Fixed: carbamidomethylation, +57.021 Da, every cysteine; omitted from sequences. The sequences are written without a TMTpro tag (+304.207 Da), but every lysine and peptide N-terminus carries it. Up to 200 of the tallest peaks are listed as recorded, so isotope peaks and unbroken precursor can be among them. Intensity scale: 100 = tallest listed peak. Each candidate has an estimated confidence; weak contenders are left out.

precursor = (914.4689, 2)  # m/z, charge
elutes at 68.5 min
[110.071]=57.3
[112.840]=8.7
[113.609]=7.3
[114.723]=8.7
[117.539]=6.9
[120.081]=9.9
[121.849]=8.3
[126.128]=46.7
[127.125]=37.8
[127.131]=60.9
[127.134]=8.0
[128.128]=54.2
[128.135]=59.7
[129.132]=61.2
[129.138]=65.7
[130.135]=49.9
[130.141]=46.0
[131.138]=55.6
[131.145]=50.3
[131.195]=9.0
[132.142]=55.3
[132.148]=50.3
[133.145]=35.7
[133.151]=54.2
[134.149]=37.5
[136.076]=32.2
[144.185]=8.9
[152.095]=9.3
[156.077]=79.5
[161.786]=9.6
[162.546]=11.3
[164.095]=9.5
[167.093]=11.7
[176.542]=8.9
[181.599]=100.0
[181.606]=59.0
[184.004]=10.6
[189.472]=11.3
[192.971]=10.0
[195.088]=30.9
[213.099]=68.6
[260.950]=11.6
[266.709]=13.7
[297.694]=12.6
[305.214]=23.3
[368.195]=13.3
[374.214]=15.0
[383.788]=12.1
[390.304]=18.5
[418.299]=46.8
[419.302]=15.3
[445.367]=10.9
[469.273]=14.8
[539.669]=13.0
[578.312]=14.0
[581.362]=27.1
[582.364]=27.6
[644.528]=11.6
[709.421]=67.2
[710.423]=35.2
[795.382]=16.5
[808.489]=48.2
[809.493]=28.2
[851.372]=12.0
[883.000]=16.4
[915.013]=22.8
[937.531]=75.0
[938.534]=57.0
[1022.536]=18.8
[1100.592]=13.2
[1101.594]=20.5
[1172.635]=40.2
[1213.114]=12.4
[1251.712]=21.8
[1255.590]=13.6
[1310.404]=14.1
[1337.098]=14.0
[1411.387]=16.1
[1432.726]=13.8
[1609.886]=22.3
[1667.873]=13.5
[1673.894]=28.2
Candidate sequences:
#1 LYQVEYAMEAIGH [firm, 99%]
Modifications: only the fixed ones
Chemical formula: C77[13C]7H127N17[15N]2O24S
Bonds covered: 8 of 12
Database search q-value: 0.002
Protein: Proteasome subunit alpha type-4 (Psma4, Q9R1P0)
Taxon: Mus musculus
Measured neutral mass: 1826.923 Da
Specificity: one end was not made by the enzyme
Annotated peaks: Imm-H 110.071 | tag reporter 126.128 | tag reporter 127.125 | tag reporter 127.131 | tag reporter 127.134 | tag reporter 128.128 | tag reporter 128.135 | tag reporter 129.132 | tag reporter 129.138 | tag reporter 130.135 | tag reporter 130.141 | tag reporter 131.138 | tag reporter 131.145 | tag reporter 132.142 | tag reporter 132.148 | tag reporter 133.145 | tag reporter 133.151 | tag reporter 134.149 | Imm-Y 136.076 | y1 156.077 | y2-H2O 195.088 | y2 213.099 | whole tag 305.214 | a1 390.304 | b1 418.299 | b1 isotope 419.302 | b2 581.362 | b3 709.421 | b3 isotope 710.423 | b4 808.489 | b4 isotope 809.493 | b5 937.531 | b5 isotope 938.534 | b6 1100.592

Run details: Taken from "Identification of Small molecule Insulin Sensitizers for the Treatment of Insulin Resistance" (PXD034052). Organism(s): Mus musculus. Sample details: multiplex: pooled TMTpro-16plex channels of mixed experimental conditions. enzyme=trypsin. Fragmentation was carried out by HCD, with Orbitrap Eclipse as the instrument.